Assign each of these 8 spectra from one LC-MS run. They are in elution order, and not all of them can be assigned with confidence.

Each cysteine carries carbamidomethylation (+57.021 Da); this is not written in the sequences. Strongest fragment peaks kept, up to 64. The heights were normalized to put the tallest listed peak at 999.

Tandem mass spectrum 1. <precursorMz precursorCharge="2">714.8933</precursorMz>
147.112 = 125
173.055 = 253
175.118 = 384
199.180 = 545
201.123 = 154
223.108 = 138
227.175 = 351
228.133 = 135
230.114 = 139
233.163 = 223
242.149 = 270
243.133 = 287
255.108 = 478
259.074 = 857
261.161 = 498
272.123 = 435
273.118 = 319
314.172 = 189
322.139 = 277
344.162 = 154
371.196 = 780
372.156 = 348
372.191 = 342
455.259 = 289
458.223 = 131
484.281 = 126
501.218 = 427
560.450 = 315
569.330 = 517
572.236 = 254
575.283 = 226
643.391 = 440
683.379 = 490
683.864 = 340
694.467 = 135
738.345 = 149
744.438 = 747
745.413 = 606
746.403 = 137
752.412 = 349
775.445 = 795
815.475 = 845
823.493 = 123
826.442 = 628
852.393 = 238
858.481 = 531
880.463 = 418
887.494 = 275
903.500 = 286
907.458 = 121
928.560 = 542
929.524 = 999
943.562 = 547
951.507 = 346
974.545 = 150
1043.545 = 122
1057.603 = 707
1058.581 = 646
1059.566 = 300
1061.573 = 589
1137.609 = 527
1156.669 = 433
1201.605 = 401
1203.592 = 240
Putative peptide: (carb)-TQVELATGQLGLR, 0.99
Assignments:
147.112 = 125 = unassigned
173.055 = 253 = unassigned
175.118 = 384 = y1
199.180 = 545 = unassigned
201.123 = 154 = unassigned
223.108 = 138 = unassigned
227.175 = 351 = unassigned
228.133 = 135 = unassigned
230.114 = 139 = int ATG
233.163 = 223 = unassigned
242.149 = 270 = unassigned
243.133 = 287 = unassigned
255.108 = 478 = b2-H2O
259.074 = 857 = unassigned
261.161 = 498 = unassigned
272.123 = 435 = unassigned
273.118 = 319 = b2
314.172 = 189 = int ELA
322.139 = 277 = unassigned
344.162 = 154 = unassigned
371.196 = 780 = unassigned
372.156 = 348 = unassigned
372.191 = 342 = b3
455.259 = 289 = unassigned
458.223 = 131 = unassigned
484.281 = 126 = unassigned
501.218 = 427 = unassigned
560.450 = 315 = unassigned
569.330 = 517 = unassigned
572.236 = 254 = unassigned
575.283 = 226 = unassigned
643.391 = 440 = y6
683.379 = 490 = unassigned
683.864 = 340 = unassigned
694.467 = 135 = unassigned
738.345 = 149 = unassigned
744.438 = 747 = y7
745.413 = 606 = unassigned
746.403 = 137 = unassigned
752.412 = 349 = unassigned
775.445 = 795 = unassigned
815.475 = 845 = y8
823.493 = 123 = unassigned
826.442 = 628 = unassigned
852.393 = 238 = unassigned
858.481 = 531 = unassigned
880.463 = 418 = unassigned
887.494 = 275 = unassigned
903.500 = 286 = unassigned
907.458 = 121 = unassigned
928.560 = 542 = y9
929.524 = 999 = unassigned
943.562 = 547 = unassigned
951.507 = 346 = unassigned
974.545 = 150 = unassigned
1043.545 = 122 = unassigned
1057.603 = 707 = y10
1058.581 = 646 = unassigned
1059.566 = 300 = unassigned
1061.573 = 589 = unassigned
1137.609 = 527 = unassigned
1156.669 = 433 = y11
1201.605 = 401 = unassigned
1203.592 = 240 = unassigned

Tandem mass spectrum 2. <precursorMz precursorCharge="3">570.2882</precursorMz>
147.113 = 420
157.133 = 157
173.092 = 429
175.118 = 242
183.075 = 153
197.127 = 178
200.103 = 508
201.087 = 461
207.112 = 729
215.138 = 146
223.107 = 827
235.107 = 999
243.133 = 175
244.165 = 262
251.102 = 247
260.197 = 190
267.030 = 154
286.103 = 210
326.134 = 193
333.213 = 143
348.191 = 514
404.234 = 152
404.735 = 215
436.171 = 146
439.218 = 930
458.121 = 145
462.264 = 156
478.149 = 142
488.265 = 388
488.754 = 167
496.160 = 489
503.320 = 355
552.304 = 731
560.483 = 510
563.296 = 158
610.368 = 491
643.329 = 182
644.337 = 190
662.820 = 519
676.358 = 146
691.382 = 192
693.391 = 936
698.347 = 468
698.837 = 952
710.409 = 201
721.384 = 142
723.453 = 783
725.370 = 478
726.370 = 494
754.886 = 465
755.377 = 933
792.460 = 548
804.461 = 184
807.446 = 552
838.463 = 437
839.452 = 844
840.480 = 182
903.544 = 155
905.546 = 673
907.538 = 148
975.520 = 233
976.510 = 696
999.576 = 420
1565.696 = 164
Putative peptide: AQLADSFHLQQFFR selected as M+1, 0.55 or AQ(deam)LADSFHLQQFFR, 0.25 or AQLADSFHLQQ(deam)FFR, 0.05 or AQLADSFHLQ(deam)QFFR, 0.05
Assignments for the first candidate:
147.113 = 420 = unassigned
157.133 = 157 = unassigned
173.092 = 429 = unassigned
175.118 = 242 = y1
183.075 = 153 = b2-NH3
197.127 = 178 = unassigned
200.103 = 508 = b2
201.087 = 461 = unassigned
207.112 = 729 = unassigned
215.138 = 146 = unassigned
223.107 = 827 = unassigned
235.107 = 999 = unassigned
243.133 = 175 = unassigned
244.165 = 262 = unassigned
251.102 = 247 = unassigned
260.197 = 190 = unassigned
267.030 = 154 = unassigned
286.103 = 210 = unassigned
326.134 = 193 = unassigned
333.213 = 143 = unassigned
348.191 = 514 = unassigned
404.234 = 152 = unassigned
404.735 = 215 = unassigned
436.171 = 146 = unassigned
439.218 = 930 = unassigned
458.121 = 145 = unassigned
462.264 = 156 = unassigned
478.149 = 142 = unassigned
488.265 = 388 = y7²⁺
488.754 = 167 = unassigned
496.160 = 489 = unassigned
503.320 = 355 = unassigned
552.304 = 731 = unassigned
560.483 = 510 = unassigned
563.296 = 158 = unassigned
610.368 = 491 = unassigned
643.329 = 182 = unassigned
644.337 = 190 = unassigned
662.820 = 519 = y10²⁺
676.358 = 146 = unassigned
691.382 = 192 = unassigned
693.391 = 936 = unassigned
698.347 = 468 = y11²⁺
698.837 = 952 = unassigned
710.409 = 201 = unassigned
721.384 = 142 = unassigned
723.453 = 783 = unassigned
725.370 = 478 = y5
726.370 = 494 = y5 M+1
754.886 = 465 = y12²⁺
755.377 = 933 = unassigned
792.460 = 548 = unassigned
804.461 = 184 = unassigned
807.446 = 552 = unassigned
838.463 = 437 = y6
839.452 = 844 = unassigned
840.480 = 182 = unassigned
903.544 = 155 = unassigned
905.546 = 673 = unassigned
907.538 = 148 = unassigned
975.520 = 233 = y7
976.510 = 696 = unassigned
999.576 = 420 = unassigned
1565.696 = 164 = unassigned

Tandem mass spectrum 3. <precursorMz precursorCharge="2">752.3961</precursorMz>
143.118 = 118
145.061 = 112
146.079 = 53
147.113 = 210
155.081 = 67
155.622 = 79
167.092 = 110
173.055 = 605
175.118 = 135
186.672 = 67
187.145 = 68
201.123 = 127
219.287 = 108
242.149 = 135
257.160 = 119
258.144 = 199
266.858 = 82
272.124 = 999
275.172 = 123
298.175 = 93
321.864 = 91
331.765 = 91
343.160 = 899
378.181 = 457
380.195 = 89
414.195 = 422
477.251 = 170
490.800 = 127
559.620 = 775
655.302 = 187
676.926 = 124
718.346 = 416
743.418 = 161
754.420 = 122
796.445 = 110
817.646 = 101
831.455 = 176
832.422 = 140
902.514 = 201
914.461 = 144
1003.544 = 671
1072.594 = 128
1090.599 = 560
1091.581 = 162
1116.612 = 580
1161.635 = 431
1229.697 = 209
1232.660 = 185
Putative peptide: (carb)-Q(deam)VAASTAQLLVACK, 0.99
Assignments:
143.118 = 118 = unassigned
145.061 = 112 = a1
146.079 = 53 = unassigned
147.113 = 210 = y1
155.081 = 67 = unassigned
155.622 = 79 = unassigned
167.092 = 110 = unassigned
173.055 = 605 = b1
175.118 = 135 = unassigned
186.672 = 67 = unassigned
187.145 = 68 = unassigned
201.123 = 127 = unassigned
219.287 = 108 = unassigned
242.149 = 135 = int QL
257.160 = 119 = unassigned
258.144 = 199 = unassigned
266.858 = 82 = unassigned
272.124 = 999 = b2
275.172 = 123 = unassigned
298.175 = 93 = unassigned
321.864 = 91 = unassigned
331.765 = 91 = unassigned
343.160 = 899 = b3
378.181 = 457 = y3
380.195 = 89 = unassigned
414.195 = 422 = b4
477.251 = 170 = y4
490.800 = 127 = unassigned
559.620 = 775 = unassigned
655.302 = 187 = b7-H2O
676.926 = 124 = unassigned
718.346 = 416 = unassigned
743.418 = 161 = unassigned
754.420 = 122 = unassigned
796.445 = 110 = unassigned
817.646 = 101 = unassigned
831.455 = 176 = unassigned
832.422 = 140 = unassigned
902.514 = 201 = y8
914.461 = 144 = b9
1003.544 = 671 = y9
1072.594 = 128 = y10-H2O
1090.599 = 560 = y10
1091.581 = 162 = unassigned
1116.612 = 580 = unassigned
1161.635 = 431 = y11
1229.697 = 209 = unassigned
1232.660 = 185 = y12

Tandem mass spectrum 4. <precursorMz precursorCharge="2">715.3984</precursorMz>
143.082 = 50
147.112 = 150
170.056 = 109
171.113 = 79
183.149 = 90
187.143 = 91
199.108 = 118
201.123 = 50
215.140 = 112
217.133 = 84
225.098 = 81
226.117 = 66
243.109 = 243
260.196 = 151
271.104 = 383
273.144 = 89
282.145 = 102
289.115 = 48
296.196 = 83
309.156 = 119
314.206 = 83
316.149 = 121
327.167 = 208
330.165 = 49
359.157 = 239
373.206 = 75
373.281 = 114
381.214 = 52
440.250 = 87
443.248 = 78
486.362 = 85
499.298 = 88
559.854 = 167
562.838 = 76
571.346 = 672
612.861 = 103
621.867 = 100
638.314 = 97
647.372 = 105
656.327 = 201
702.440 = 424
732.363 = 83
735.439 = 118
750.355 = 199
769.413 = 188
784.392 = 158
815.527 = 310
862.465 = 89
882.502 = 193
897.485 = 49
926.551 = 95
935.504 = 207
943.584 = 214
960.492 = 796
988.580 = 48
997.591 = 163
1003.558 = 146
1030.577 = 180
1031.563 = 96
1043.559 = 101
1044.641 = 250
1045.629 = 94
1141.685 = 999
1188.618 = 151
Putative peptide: (carb)-GSTPTQISEIIIK, 0.99
Assignments:
143.082 = 50 = unassigned
147.112 = 150 = y1
170.056 = 109 = b2-H2O
171.113 = 79 = int TP-CO
183.149 = 90 = unassigned
187.143 = 91 = unassigned
199.108 = 118 = int TP
201.123 = 50 = int IS
215.140 = 112 = unassigned
217.133 = 84 = unassigned
225.098 = 81 = unassigned
226.117 = 66 = unassigned
243.109 = 243 = unassigned
260.196 = 151 = y2
271.104 = 383 = b3-H2O
273.144 = 89 = unassigned
282.145 = 102 = unassigned
289.115 = 48 = b3
296.196 = 83 = unassigned
309.156 = 119 = int PTQ-H2O
314.206 = 83 = unassigned
316.149 = 121 = unassigned
327.167 = 208 = int PTQ
330.165 = 49 = int ISE
359.157 = 239 = unassigned
373.206 = 75 = unassigned
373.281 = 114 = y3
381.214 = 52 = unassigned
440.250 = 87 = int PTQI
443.248 = 78 = int ISEI
486.362 = 85 = y4
499.298 = 88 = unassigned
559.854 = 167 = unassigned
562.838 = 76 = y10-NH3²⁺
571.346 = 672 = y10²⁺
612.861 = 103 = y11-H2O²⁺
621.867 = 100 = y11²⁺
638.314 = 97 = unassigned
647.372 = 105 = unassigned
656.327 = 201 = int PTQISE
702.440 = 424 = y6
732.363 = 83 = unassigned
735.439 = 118 = unassigned
750.355 = 199 = unassigned
769.413 = 188 = unassigned
784.392 = 158 = unassigned
815.527 = 310 = y7
862.465 = 89 = unassigned
882.502 = 193 = unassigned
897.485 = 49 = unassigned
926.551 = 95 = y8-NH3
935.504 = 207 = unassigned
943.584 = 214 = y8
960.492 = 796 = unassigned
988.580 = 48 = unassigned
997.591 = 163 = unassigned
1003.558 = 146 = unassigned
1030.577 = 180 = unassigned
1031.563 = 96 = unassigned
1043.559 = 101 = unassigned
1044.641 = 250 = y9
1045.629 = 94 = unassigned
1141.685 = 999 = y10
1188.618 = 151 = unassigned

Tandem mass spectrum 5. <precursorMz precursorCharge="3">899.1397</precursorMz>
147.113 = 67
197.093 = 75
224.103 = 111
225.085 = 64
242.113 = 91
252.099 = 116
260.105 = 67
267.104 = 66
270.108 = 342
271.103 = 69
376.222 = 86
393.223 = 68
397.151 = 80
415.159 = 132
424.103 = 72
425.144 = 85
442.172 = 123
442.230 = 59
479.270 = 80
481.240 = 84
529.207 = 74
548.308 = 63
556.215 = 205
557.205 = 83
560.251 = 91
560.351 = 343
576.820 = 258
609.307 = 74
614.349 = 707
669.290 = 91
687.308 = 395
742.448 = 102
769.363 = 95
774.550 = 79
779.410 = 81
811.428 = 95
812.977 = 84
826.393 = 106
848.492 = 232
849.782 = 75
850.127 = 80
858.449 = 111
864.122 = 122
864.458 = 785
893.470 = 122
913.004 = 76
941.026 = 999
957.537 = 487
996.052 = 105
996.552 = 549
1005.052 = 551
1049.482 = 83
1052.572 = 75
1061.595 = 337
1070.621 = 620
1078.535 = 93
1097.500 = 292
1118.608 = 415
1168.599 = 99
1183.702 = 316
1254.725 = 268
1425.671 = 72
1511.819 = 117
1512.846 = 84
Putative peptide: (carb)-Q(deam)TWNLQGQALEQAIISQKPQLEK, 0.98
Assignments:
147.113 = 67 = y1
197.093 = 75 = unassigned
224.103 = 111 = unassigned
225.085 = 64 = unassigned
242.113 = 91 = unassigned
252.099 = 116 = unassigned
260.105 = 67 = unassigned
267.104 = 66 = unassigned
270.108 = 342 = unassigned
271.103 = 69 = unassigned
376.222 = 86 = unassigned
393.223 = 68 = unassigned
397.151 = 80 = unassigned
415.159 = 132 = unassigned
424.103 = 72 = unassigned
425.144 = 85 = unassigned
442.172 = 123 = b3-H2O
442.230 = 59 = int QALE
479.270 = 80 = y8²⁺
481.240 = 84 = unassigned
529.207 = 74 = unassigned
548.308 = 63 = unassigned
556.215 = 205 = b4-H2O
557.205 = 83 = b4-NH3
560.251 = 91 = unassigned
560.351 = 343 = unassigned
576.820 = 258 = unassigned
609.307 = 74 = unassigned
614.349 = 707 = y5
669.290 = 91 = b5-H2O
687.308 = 395 = b5
742.448 = 102 = y6
769.363 = 95 = unassigned
774.550 = 79 = unassigned
779.410 = 81 = unassigned
811.428 = 95 = unassigned
812.977 = 84 = y14²⁺
826.393 = 106 = unassigned
848.492 = 232 = y15²⁺
849.782 = 75 = unassigned
850.127 = 80 = unassigned
858.449 = 111 = unassigned
864.122 = 122 = unassigned
864.458 = 785 = unassigned
893.470 = 122 = precursor-NH3³⁺
913.004 = 76 = unassigned
941.026 = 999 = y17²⁺
957.537 = 487 = y8
996.052 = 105 = y18-H2O²⁺
996.552 = 549 = y18-NH3²⁺
1005.052 = 551 = y18²⁺
1049.482 = 83 = unassigned
1052.572 = 75 = y19-H2O²⁺
1061.595 = 337 = y19²⁺
1070.621 = 620 = y9
1078.535 = 93 = unassigned
1097.500 = 292 = unassigned
1118.608 = 415 = y20²⁺
1168.599 = 99 = unassigned
1183.702 = 316 = y10
1254.725 = 268 = y11
1425.671 = 72 = unassigned
1511.819 = 117 = y13
1512.846 = 84 = unassigned

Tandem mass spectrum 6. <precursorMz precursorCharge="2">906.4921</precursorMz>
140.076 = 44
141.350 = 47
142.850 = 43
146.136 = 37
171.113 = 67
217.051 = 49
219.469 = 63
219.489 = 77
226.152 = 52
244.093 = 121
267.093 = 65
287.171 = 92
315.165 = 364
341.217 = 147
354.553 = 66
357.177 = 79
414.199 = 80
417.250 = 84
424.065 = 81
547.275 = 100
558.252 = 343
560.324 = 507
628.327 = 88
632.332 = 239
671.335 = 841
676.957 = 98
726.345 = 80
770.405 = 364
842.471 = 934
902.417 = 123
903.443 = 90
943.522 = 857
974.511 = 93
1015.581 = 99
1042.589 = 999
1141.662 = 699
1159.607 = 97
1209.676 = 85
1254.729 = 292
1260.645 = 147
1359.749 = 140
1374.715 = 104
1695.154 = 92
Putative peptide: (carb)-TGIDQLVVTPISQAQAK, 0.90
Assignments:
140.076 = 44 = unassigned
141.350 = 47 = unassigned
142.850 = 43 = unassigned
146.136 = 37 = unassigned
171.113 = 67 = int GI
217.051 = 49 = unassigned
219.469 = 63 = unassigned
219.489 = 77 = unassigned
226.152 = 52 = unassigned
244.093 = 121 = int DQ
267.093 = 65 = unassigned
287.171 = 92 = a3
315.165 = 364 = b3
341.217 = 147 = int QLV
354.553 = 66 = unassigned
357.177 = 79 = int IDQ
414.199 = 80 = int GIDQ
417.250 = 84 = y4
424.065 = 81 = unassigned
547.275 = 100 = unassigned
558.252 = 343 = b5
560.324 = 507 = unassigned
628.327 = 88 = unassigned
632.332 = 239 = y6
671.335 = 841 = b6
676.957 = 98 = unassigned
726.345 = 80 = unassigned
770.405 = 364 = b7
842.471 = 934 = y8
902.417 = 123 = unassigned
903.443 = 90 = unassigned
943.522 = 857 = y9
974.511 = 93 = unassigned
1015.581 = 99 = unassigned
1042.589 = 999 = y10
1141.662 = 699 = y11
1159.607 = 97 = unassigned
1209.676 = 85 = unassigned
1254.729 = 292 = y12
1260.645 = 147 = unassigned
1359.749 = 140 = unassigned
1374.715 = 104 = unassigned
1695.154 = 92 = unassigned

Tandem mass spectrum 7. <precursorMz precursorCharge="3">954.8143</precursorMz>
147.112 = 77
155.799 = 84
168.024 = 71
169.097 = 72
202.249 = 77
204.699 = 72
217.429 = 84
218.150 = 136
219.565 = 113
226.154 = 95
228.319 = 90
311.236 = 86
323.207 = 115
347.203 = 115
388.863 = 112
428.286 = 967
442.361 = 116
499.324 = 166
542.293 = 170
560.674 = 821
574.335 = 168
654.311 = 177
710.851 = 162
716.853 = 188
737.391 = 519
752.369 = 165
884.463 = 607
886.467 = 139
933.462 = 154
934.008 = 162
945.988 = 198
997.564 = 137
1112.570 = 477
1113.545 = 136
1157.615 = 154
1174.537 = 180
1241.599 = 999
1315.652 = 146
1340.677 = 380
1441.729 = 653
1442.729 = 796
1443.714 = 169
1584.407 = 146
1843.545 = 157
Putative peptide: APPKPCAGNQGTQITVEDLFYNIATR selected as M+1, 0.90
Assignments:
147.112 = 77 = unassigned
155.799 = 84 = unassigned
168.024 = 71 = unassigned
169.097 = 72 = b2
202.249 = 77 = unassigned
204.699 = 72 = unassigned
217.429 = 84 = unassigned
218.150 = 136 = unassigned
219.565 = 113 = unassigned
226.154 = 95 = int PK
228.319 = 90 = unassigned
311.236 = 86 = unassigned
323.207 = 115 = int PPK
347.203 = 115 = y3
388.863 = 112 = unassigned
428.286 = 967 = unassigned
442.361 = 116 = unassigned
499.324 = 166 = unassigned
542.293 = 170 = unassigned
560.674 = 821 = unassigned
574.335 = 168 = y5
654.311 = 177 = b13²⁺
710.851 = 162 = b14²⁺
716.853 = 188 = unassigned
737.391 = 519 = y6
752.369 = 165 = b15-H2O²⁺
884.463 = 607 = y7
886.467 = 139 = unassigned
933.462 = 154 = unassigned
934.008 = 162 = unassigned
945.988 = 198 = unassigned
997.564 = 137 = unassigned
1112.570 = 477 = y9
1113.545 = 136 = unassigned
1157.615 = 154 = unassigned
1174.537 = 180 = unassigned
1241.599 = 999 = y10
1315.652 = 146 = unassigned
1340.677 = 380 = y11
1441.729 = 653 = y12
1442.729 = 796 = y12 M+1
1443.714 = 169 = unassigned
1584.407 = 146 = unassigned
1843.545 = 157 = unassigned

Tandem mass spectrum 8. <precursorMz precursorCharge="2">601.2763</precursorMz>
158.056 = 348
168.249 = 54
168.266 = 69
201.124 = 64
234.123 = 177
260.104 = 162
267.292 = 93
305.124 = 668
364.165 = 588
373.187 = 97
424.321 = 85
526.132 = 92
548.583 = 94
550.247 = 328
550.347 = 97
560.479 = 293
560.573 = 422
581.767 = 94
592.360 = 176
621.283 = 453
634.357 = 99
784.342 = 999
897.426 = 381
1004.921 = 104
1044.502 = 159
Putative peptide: (carb)-NFLYAWCGK, 0.99
Assignments:
158.056 = 348 = b1
168.249 = 54 = unassigned
168.266 = 69 = unassigned
201.124 = 64 = unassigned
234.123 = 177 = unassigned
260.104 = 162 = unassigned
267.292 = 93 = unassigned
305.124 = 668 = b2
364.165 = 588 = y3
373.187 = 97 = unassigned
424.321 = 85 = unassigned
526.132 = 92 = unassigned
548.583 = 94 = unassigned
550.247 = 328 = y4
550.347 = 97 = unassigned
560.479 = 293 = unassigned
560.573 = 422 = unassigned
581.767 = 94 = unassigned
592.360 = 176 = unassigned
621.283 = 453 = y5
634.357 = 99 = unassigned
784.342 = 999 = y6
897.426 = 381 = y7
1004.921 = 104 = unassigned
1044.502 = 159 = y8

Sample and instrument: This sample is of Homo sapiens origin. The sample: strain: NB4; material: cells; medium: RPMI-1640; method: label-free nanoLC-MS/MS, Q Exactive, Top10 HCD. Proteolysis was carried out with trypsin. Note that fragmentation was by HCD.